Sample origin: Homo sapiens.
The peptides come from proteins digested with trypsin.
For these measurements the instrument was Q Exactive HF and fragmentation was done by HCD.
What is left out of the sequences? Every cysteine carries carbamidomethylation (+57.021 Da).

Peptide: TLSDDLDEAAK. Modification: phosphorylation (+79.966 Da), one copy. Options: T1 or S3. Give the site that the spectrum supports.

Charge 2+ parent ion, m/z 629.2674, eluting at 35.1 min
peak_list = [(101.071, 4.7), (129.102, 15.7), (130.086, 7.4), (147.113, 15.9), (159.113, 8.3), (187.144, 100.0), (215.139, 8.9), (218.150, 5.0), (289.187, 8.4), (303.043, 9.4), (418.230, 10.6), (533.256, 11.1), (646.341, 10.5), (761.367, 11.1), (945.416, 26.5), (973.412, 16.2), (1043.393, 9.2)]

ion(s): b2 at 215.139 and y9 at 1043.393 | fits: S3 | does not fit: T1. Site = S3; peptide = TLS[Phospho]DDLDEAAK.

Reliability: 99%
Ions assigned:
y1 +K: 147.11
y2 +A: 218.15
y3 +A: 289.19
y4 +E: 418.23
y5 +D: 533.26
y6 +L: 646.34
y7 +D: 761.37
y9 +S[Phospho]D: 1043.39
b2 +TL: 215.14
y1-18: 129.10
y1-17: 130.09
y9-98: 945.42
a2: 187.14